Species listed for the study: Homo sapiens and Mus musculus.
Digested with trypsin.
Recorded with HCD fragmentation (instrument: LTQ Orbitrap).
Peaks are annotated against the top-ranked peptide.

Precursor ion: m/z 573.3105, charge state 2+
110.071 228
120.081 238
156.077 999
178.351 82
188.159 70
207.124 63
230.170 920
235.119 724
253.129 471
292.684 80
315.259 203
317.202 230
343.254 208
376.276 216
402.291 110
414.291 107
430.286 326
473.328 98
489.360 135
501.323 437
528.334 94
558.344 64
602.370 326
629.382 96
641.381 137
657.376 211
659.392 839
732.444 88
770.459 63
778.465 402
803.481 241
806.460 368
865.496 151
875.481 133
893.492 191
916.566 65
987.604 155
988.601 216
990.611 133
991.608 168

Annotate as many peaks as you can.
y1+ 156.077; y2+ 253.129; b1+ 317.202; b2+ 430.286; b3+ 501.323; b4+ 602.370; b5+ 659.392; b6+ 806.460; b7+ 893.492; y2-H2O+ 235.119; b5-H2O+ 641.381; b7-H2O+ 875.481; a2+ 402.291; a3+ 473.328; a6+ 778.465; a7+ 865.496; immonium H 110.071; immonium F 120.081; tag ion 230.170

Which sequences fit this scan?
(+229.16)-SLATGFSPH
Confidence in the match: very high, 99%

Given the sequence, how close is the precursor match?
The m/z calculates to 573.3113, so the error is -1.3 ppm.